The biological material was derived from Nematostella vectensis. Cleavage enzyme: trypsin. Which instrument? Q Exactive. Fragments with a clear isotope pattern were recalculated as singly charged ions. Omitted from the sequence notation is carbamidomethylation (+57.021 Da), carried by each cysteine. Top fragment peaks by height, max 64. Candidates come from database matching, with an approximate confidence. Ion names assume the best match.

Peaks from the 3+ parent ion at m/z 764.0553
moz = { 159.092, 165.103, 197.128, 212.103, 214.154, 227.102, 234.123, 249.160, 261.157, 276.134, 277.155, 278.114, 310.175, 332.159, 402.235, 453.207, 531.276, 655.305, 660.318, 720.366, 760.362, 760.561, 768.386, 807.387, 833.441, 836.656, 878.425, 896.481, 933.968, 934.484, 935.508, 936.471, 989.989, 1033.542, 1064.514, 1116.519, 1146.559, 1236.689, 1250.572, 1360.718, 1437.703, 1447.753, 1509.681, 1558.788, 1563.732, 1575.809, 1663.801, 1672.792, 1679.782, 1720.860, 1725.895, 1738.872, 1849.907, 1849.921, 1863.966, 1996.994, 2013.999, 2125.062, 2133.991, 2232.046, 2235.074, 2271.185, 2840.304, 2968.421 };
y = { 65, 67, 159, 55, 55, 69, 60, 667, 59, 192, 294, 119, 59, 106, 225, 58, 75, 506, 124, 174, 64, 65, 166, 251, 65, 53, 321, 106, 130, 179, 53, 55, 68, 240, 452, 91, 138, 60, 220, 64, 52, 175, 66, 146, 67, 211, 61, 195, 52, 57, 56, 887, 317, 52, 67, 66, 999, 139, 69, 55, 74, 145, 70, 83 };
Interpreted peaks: 261.16 y2 +NK, 655.31 y6, 768.39 y7 +I, 896.48 y8 +K, 1033.54 y9 +H, 1360.72 y12 +DVI, 1447.75 y13 +S, 1575.81 y14 +Q, 1738.87 y15 +Y, 933.97 y16++ +Q, 2014.00 y17 +F, 277.16 b2 +YI, 1558.79 y14-NH3, 1720.86 y15-H2O, 1849.91 y16-NH3, 249.16 a2, 276.13 internal FQ
Leading candidate: YIFQYQSDVIHKIPN[-17.0265]EANK [0.40] / YIFQYQSDVIHKIPNEAN[-17.0265]K [0.30]
The peaks do not settle the modification site.
Observed mass: 2289.144 Da